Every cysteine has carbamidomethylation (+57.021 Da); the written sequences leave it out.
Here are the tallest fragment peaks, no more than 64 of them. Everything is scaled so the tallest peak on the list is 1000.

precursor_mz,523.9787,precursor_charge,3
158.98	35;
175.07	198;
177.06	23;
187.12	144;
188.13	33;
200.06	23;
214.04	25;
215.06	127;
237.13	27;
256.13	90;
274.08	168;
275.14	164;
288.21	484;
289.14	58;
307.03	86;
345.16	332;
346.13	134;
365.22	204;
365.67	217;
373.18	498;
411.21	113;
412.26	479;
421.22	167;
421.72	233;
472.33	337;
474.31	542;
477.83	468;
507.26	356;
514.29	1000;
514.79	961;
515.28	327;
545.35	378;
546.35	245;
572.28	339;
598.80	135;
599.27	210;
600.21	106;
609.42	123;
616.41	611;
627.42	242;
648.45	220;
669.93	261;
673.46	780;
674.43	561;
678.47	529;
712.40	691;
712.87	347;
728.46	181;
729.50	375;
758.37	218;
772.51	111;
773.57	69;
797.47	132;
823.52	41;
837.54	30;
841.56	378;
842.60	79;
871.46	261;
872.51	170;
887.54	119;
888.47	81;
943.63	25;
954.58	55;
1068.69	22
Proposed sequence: TLGELITILNNLQK [99%]
Modifications: none
Precursor error: +0.3 ppm
Matched intensity: 36%
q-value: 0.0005
Protein match: Uncharacterized protein (BAE27_08040, A0A1E7YMT1)
Position in protein: 104-117
Measured neutral mass: 1568.914 Da
Order taken from the database: T1-L2, G3-L5, N11-L12
Fragment assignments:
158.98	35 none;
175.07	198 none;
177.06	23 none;
187.12	144 a2;
188.13	33 none;
200.06	23 none;
214.04	25 none;
215.06	127 b2;
237.13	27 none;
256.13	90 none;
274.08	168 none;
275.14	164 none;
288.21	484 none;
289.14	58 none;
307.03	86 none;
345.16	332 none;
346.13	134 none;
365.22	204 none;
365.67	217 none;
373.18	498 none;
411.21	113 none;
412.26	479 b8-H2O 2+;
421.22	167 b8 2+;
421.72	233 none;
472.33	337 y8 2+;
474.31	542 none;
477.83	468 b9 2+;
507.26	356 none;
514.29	1000 b5;
514.79	961 none;
515.28	327 none;
545.35	378 none;
546.35	245 none;
572.28	339 none;
598.80	135 none;
599.27	210 none;
600.21	106 none;
609.42	123 b6-H2O;
616.41	611 y5;
627.42	242 b6;
648.45	220 b12 2+;
669.93	261 none;
673.46	780 none;
674.43	561 none;
678.47	529 y12 2+;
712.40	691 none;
712.87	347 b13 2+;
728.46	181 b7;
729.50	375 y6;
758.37	218 none;
772.51	111 none;
773.57	69 none;
797.47	132 none;
823.52	41 b8-H2O;
837.54	30 none;
841.56	378 b8;
842.60	79 none;
871.46	261 none;
872.51	170 none;
887.54	119 none;
888.47	81 none;
943.63	25 y8;
954.58	55 b9;
1068.69	22 b10

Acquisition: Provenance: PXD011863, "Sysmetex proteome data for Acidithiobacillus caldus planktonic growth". Organism of origin: Acidithiobacillus caldus. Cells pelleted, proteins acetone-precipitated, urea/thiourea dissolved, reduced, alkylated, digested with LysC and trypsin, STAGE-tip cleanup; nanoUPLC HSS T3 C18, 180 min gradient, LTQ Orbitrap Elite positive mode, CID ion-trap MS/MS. Sample details: material: planktonic cells. The digestion used trypsin. The instrument was LTQ Orbitrap Elite. Fragment m/z values are accurate only to about 0.5.